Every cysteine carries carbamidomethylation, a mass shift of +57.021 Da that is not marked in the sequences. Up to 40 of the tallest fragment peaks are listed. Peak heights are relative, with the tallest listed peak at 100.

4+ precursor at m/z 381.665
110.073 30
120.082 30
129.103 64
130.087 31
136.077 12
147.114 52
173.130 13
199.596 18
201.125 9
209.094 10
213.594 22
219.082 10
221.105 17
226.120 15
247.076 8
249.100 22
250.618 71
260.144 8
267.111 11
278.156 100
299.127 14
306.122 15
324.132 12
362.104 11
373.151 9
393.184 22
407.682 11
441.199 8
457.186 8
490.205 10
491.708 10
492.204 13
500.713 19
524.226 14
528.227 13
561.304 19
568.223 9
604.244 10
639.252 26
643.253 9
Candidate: GEHGFDNKDMDMK (confidence 0.99)
Modified residues: none
Monoisotopic mass: 1522.6181 Da
Precursor neutral mass: 1522.631 Da
Residues the ladder does not order: G1-H3, G4-F5, N7-K8
Ions assigned:
| m/z | ion |
|---|---|
| 110.07 | imm. H |
| 120.08 | imm. F |
| 129.10 | y1-H2O |
| 130.09 | y1-NH3 |
| 147.11 | y1 |
| 219.08 | internal-DM-CO |
| 247.08 | internal-DM |
| 249.10 | internal-EH-H2O |
| 260.14 | y2-H2O |
| 267.11 | internal-EH |
| 278.16 | y2 |
| 306.12 | b3-H2O |
| 324.13 | b3 |
| 362.10 | internal-DMD |
| 393.18 | y3 |
| 441.20 | y7²⁺ |
| 457.19 | internal-HGFD |
| 490.21 | y8-NH3²⁺ |
| 491.71 | b9-H2O²⁺ |
| 492.20 | b9-NH3²⁺ |
| 500.71 | b9²⁺ |
| 524.23 | y4 |
| 528.23 | b5 |
| 639.25 | y5 |
| 643.25 | b6 |

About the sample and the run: The biological source of the sample is Homo sapiens. The fragments were produced by HCD.